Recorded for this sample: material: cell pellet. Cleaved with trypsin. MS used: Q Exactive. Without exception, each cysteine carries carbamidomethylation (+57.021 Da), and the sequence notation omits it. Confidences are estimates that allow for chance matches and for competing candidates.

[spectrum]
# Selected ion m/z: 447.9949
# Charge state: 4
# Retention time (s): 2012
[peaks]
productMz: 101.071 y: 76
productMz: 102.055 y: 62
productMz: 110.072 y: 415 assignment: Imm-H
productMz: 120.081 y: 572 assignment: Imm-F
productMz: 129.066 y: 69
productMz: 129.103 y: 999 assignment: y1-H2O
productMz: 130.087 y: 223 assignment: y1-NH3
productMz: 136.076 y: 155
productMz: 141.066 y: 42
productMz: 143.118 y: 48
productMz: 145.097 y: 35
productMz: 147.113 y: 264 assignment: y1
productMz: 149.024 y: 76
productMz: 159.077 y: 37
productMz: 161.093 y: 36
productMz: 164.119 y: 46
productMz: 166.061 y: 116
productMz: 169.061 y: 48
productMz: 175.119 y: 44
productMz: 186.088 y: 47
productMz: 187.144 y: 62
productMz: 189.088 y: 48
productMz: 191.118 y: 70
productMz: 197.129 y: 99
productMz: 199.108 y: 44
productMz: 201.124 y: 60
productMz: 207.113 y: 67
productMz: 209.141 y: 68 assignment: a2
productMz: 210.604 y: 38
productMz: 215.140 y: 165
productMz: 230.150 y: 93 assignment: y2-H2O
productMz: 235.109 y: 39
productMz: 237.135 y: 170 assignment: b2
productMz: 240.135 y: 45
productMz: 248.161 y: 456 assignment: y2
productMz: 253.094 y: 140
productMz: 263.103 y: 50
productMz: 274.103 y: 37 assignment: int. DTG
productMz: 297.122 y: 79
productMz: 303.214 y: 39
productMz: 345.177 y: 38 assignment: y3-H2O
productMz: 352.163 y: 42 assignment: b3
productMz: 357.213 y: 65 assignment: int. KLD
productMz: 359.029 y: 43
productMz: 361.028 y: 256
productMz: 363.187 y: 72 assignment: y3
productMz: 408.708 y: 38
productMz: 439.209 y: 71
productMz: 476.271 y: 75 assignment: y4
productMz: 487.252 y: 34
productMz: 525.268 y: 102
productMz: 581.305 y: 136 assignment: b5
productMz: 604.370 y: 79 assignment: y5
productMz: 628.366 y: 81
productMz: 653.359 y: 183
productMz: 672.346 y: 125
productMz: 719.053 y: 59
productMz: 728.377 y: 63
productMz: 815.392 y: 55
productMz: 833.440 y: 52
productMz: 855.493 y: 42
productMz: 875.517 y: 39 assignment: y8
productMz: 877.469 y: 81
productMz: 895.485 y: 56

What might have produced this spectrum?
{"VHDKTAFDTGIKLDTK": 0.99}